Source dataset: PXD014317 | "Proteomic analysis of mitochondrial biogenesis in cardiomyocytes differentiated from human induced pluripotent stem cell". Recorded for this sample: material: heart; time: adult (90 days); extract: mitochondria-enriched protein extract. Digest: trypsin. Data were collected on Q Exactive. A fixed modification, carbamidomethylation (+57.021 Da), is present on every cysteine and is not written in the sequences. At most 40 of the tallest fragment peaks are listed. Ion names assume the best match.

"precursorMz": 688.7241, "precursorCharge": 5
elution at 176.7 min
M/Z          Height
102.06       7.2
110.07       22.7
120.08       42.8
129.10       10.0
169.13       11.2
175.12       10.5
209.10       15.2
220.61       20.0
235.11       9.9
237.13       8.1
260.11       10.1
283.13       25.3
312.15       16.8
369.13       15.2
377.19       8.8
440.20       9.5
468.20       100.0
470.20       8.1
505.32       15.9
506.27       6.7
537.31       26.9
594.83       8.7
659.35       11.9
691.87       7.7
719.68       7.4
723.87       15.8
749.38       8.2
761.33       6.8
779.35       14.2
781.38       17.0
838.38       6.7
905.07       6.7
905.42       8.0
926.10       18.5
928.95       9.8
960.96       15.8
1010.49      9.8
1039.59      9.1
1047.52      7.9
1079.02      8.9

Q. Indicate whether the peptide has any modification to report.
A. Yes - oxidation on M27.

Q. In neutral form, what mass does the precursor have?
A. 3438.584 Da, where the mass equals 5 times (m/z − 1.00728).

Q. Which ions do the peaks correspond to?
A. 175.12 = y1 +R, 537.31 = y9^2, 594.83 = y10^2 +D, 659.35 = y11^2 +E, 723.87 = y12^2 +E, 781.38 = y13^2 +D, 960.96 = y17^2, 1010.49 = y18^2 +V, 1079.02 = y19^2 +H, 719.68 = y19^3, 926.10 = y24^3, 209.10 = b2 +HA, 369.13 = b3 +C, 468.20 = b4 +V, 283.13 = b5^2 +P, 779.35 = b7 +VD, 505.32 = y9-CH4SO^2, 691.87 = y12-CH4SO^2, 749.38 = y13-CH4SO^2, 928.95 = y17-CH4SO^2, 761.33 = b7-H2O, 838.38 = b15-H2O^2, 440.20 = a4, 237.13 = int. VH, 312.15 = int. PVD, 102.06 = imm(E), 110.07 = imm(H), 120.08 = imm(F)

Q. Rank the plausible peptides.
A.
  HACVPVDFEEVHVSSNADEEDIRNAIM[Oxidation]AIR | confident

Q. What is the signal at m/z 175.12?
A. Identity of m/z 175.12: y1 - the last residue (R), charge 1+.

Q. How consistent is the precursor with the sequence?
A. The theoretical value, m/z 688.7259, yields a relative error of -2.7 ppm.

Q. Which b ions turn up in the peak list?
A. b2, b3, b4, b5 and b7.

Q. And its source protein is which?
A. Isocitrate dehydrogenase [NAD] subunit gamma, mitochondrial (IDH3G, P51553, Homo sapiens), residues 79 to 108 (shared; other genes: 1).